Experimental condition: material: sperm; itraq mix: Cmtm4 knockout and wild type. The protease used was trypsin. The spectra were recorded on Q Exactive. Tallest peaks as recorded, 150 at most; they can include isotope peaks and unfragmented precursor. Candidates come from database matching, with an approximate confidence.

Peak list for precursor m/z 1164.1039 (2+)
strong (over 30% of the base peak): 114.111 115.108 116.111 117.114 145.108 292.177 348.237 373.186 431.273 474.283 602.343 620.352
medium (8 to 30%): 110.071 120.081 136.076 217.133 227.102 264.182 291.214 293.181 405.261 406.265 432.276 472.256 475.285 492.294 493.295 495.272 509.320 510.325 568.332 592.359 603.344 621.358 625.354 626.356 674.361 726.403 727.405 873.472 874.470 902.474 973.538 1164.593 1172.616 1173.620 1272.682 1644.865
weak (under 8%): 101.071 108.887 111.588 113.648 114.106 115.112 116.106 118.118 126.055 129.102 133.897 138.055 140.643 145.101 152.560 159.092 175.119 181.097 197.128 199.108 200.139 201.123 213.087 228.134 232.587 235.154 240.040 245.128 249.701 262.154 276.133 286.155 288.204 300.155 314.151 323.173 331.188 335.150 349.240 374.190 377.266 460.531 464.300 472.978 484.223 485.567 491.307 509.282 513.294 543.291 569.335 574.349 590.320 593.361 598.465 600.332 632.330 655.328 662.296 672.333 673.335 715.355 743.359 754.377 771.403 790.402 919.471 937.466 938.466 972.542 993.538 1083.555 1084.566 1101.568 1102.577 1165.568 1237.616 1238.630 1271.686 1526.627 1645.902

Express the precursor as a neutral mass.
The neutral mass is 2326.193 Da, from (m/z − 1.00728) × 2.

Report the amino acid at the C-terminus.
Lysine, symbol K.

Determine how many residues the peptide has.
Its length is 18 residues.

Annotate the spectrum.
291.214: y1 +K[+144.1021], 348.237: y2 +G, 495.272: y3 +M[+15.9949], 632.330: y4 +H, 790.402: y6 +TG, 937.466: y7 +F, 292.177: b1 +[+144.1021]-F, 405.261: b2 +L, 492.294: b3 +S, 620.352: b4 +Q, 431.273: y3-CH4SO, 568.332: y4-CH4SO, 625.354: y5-CH4SO, 726.403: y6-CH4SO, 873.472: y7-CH4SO, 972.542: y8-CH4SO, 1172.616: y10-CH4SO, 1271.686: y11-CH4SO, 474.283: b3-H2O, 602.343: b4-H2O, 264.182: a1, 377.266: a2, 464.300: a3, 592.359: a4, 300.155: internal VAE, 373.186: internal QPF, 472.256: internal PFQV, 543.291: internal PFQVA, 672.333: internal PFQVAE, 101.071: immonium Q, 110.071: immonium H, 120.081: immonium F, 145.108: cleaved tag, 114.106: tag reporter, 114.111: tag reporter, 115.108: tag reporter, 115.112: tag reporter, 116.106: tag reporter, 116.111: tag reporter, 117.114: tag reporter, 118.118: tag reporter isotope, 293.181: b1 isotope, 349.240: y2 isotope, 374.190: internal QPF isotope, 406.265: b2 isotope, 432.276: y3-CH4SO isotope, 475.285: b3-H2O isotope, 493.295: b3 isotope, 569.335: y4-CH4SO isotope, 593.361: a4 isotope, 603.344: b4-H2O isotope, 621.358: b4 isotope, 626.356: y5-CH4SO isotope, 673.335: internal PFQVAE isotope, 727.405: y6-CH4SO isotope, 874.470: y7-CH4SO isotope, 938.466: y7 isotope, 1173.620: y10-CH4SO isotope, 1272.682: y11-CH4SO isotope

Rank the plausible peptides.
[+144.1021]-FLSQPFQVAEVFTGHM[+15.9949]GK[+144.1021] (high)

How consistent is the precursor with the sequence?
From the calculated m/z, 1164.1085, an error of -3.9 ppm follows.

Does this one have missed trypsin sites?
None.

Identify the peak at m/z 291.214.
For m/z 291.214, the assignment is y1: the last residue (K), charge 1+.